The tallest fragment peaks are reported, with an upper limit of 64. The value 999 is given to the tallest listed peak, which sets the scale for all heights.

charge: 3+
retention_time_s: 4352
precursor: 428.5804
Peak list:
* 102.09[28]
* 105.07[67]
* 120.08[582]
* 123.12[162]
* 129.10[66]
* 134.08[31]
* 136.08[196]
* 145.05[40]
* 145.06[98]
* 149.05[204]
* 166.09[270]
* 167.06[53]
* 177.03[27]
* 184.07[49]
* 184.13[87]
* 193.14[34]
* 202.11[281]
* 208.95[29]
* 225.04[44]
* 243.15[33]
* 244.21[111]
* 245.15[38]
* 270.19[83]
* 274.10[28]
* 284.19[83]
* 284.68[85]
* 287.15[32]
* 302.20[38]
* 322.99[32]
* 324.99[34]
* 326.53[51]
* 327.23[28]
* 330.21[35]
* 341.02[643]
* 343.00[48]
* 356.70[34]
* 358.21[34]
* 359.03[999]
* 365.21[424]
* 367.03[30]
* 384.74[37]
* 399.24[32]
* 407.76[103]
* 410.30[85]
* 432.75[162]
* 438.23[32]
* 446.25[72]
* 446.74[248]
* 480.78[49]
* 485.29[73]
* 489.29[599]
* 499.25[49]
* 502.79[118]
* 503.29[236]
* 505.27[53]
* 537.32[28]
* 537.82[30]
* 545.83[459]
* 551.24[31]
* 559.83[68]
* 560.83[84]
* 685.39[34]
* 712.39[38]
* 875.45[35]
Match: YPRGVRYILF
Est. probability: 99%
Modified residues: none
Monoisotopic mass: 1282.7186 Da
Precursor mass error: +0.6 ppm
Intensity explained: 28%
Precursor neutral mass: 1282.719 Da
Peak identities: 166.09 y1; 560.83 y9++; 365.21 b6++; 446.74 b7++; 503.29 b8++; 559.83 b9++; 712.39 b6-NH3; 356.70 b6-NH3++; 875.45 b7-NH3; 438.23 b7-NH3++; 120.08 F immonium; 136.08 Y immonium

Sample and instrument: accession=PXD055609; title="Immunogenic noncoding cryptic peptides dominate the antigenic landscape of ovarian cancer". Taxonomy: Homo sapiens. Conditions of this sample: clinical group: metastatic ovarian cancer; extract: HLA class I immunopeptidome. Protease digestion: not performed. How were the spectra acquired? On Orbitrap Eclipse, using HCD.